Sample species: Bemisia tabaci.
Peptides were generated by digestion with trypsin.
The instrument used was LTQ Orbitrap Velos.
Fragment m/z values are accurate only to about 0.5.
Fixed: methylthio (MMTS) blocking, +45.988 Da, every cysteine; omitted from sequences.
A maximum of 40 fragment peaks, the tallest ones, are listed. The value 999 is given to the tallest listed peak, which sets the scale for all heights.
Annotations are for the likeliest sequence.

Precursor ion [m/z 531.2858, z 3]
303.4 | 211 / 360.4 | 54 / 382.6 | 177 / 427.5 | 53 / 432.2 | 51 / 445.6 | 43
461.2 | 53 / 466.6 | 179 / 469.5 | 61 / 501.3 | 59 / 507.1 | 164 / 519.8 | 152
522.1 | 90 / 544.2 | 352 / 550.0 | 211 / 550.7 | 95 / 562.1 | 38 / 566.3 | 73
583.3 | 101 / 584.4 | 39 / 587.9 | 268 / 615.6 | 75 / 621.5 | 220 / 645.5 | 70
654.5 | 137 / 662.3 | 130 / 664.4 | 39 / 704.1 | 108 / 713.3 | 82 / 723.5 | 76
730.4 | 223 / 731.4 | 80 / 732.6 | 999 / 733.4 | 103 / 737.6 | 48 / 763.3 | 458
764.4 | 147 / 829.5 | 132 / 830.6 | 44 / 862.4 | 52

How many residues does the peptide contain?
It contains 14 residues.

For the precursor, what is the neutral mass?
(m/z − 1.00728) × 3 = 1590.836 Da.

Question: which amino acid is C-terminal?
R, that is, arginine.

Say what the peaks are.
y5 662.3, y6 +T 763.3, y7 +V 862.4, y7^2 432.2, y11^2 654.5, y12^2 +V 704.1, y13^2 +G 732.6, b6 583.3, b7 +F 730.4, b8 +V 829.5, b11^2 +TED 587.9, y13-18^2 723.5, b6-17 566.3, b6+i 584.4, b7+i 731.4, y6+i 764.4, b8+i 830.6

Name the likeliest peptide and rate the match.
KGVAINFVTEDDKR (confidence 0.99)